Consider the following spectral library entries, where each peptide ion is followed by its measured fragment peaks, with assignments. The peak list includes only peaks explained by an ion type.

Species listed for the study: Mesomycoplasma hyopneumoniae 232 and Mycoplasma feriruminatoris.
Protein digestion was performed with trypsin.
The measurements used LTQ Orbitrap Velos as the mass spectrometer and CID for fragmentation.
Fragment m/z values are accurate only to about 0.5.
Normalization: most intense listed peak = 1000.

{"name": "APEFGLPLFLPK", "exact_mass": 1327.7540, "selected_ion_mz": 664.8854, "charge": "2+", "peak_list": [[227.12, 54, "y2-NH3"], [244.07, 133, "y2"], [280.09, 34, "b3-H2O"], [298.07, 91, "b3"], [357.19, 78, "y3"], [417.21, 73, "a4"], [445.14, 49, "b4"], [502.19, 48, "b5"], [504.23, 91, "y4"], [516.24, 40, "y9++"], [587.30, 142, "a6"], [597.23, 77, "b6-H2O"], [615.30, 240, "b6"], [616.37, 61, "b6 M+1"], [620.40, 41, "y11-H2O++"], [629.52, 749, "y11++"], [714.39, 1000, "y6"], [715.42, 373, "y6 M+1"], [825.40, 41, "b8"], [827.54, 122, "y7"], [828.56, 77, "y7 M+1"], [884.55, 578, "y8"], [885.58, 255, "y8 M+1"], [972.55, 60, "b9"], [1031.64, 377, "y9"], [1032.61, 196, "y9 M+1"], [1085.57, 160, "b10"], [1086.61, 73, "b10 M+1"], [1160.66, 201, "y10"], [1161.74, 113, "y10 M+1"]]}
Match confidence: 0.99

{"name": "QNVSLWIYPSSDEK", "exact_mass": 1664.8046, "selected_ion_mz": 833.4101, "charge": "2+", "peak_list": [[325.19, 55, "b3-NH3"], [342.23, 52, "b3"], [411.29, 52, "b4-H2O"], [478.27, 70, "y4"], [524.33, 109, "b5-H2O"], [644.31, 65, "y6-H2O"], [662.37, 1000, "y6"], [663.36, 231, "y6 M+1"], [710.42, 114, "b6-H2O"], [711.39, 414, "b6-NH3"], [712.41, 173, "b6-NH3 M+1"], [728.45, 63, "b6"], [807.42, 207, "y7-H2O"], [938.54, 516, "y8"], [939.49, 204, "y8 M+1"], [986.58, 184, "b8-H2O"], [1004.60, 100, "b8"], [1124.57, 591, "y9"], [1125.60, 358, "y9 M+1"], [1237.75, 91, "y10"], [1324.72, 197, "y11"], [1325.71, 152, "y11 M+1"], [1423.73, 57, "y12"], [1424.91, 59, "y12 M+1"]]}
Match confidence: 0.99